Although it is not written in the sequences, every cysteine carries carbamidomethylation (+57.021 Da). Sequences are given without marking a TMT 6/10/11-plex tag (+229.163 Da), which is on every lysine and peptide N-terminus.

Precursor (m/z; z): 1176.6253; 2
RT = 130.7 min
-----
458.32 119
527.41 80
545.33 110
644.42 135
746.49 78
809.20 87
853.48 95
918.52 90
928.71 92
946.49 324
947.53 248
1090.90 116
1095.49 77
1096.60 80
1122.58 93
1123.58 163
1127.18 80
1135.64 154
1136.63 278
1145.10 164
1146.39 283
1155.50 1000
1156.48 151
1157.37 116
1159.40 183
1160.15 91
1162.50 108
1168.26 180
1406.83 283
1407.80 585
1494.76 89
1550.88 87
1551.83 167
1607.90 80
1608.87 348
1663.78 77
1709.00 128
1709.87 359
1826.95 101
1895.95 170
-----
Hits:
1. VESVTGGSPLTNQYYLAAPR, 99%
Formula: C102[13C]4H167N26[15N]O33; Calculated mass: 2351.2324 Da; Precursor mass error: +1.5 ppm; Intensity explained: 25%; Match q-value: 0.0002; Protein: All-trans-retinol 13,14-reductase (Retsat, Q64FW2); Location: 511-530; Order not shown by the fragments: V1-E2, G7-S8, P9-T11, N12-Q13, Y14-R20
Peak annotations: y7+ (853.48); y9+ (1095.49); y12+ (1406.83); y14+ (1550.88); y15+ (1607.90); y16+ (1709.00); b2+ (458.32); b3+ (545.33); b4+ (644.42); b8+ (946.49); a8+ (918.52); b8+ isotope (947.53)

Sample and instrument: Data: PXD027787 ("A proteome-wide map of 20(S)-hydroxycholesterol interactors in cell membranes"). The sample analysed here came from Mus musculus. Experimental condition: strain: NIH3T3; material: cell lysate; extract: biotinylated 20(S)-hydroxycholesterol probe pulldown; method: TMT6plex labelling, real-time search. Enzyme used for proteolysis: trypsin. Fragmentation technique: CID. Expect fragment mass errors of up to 0.5 m/z.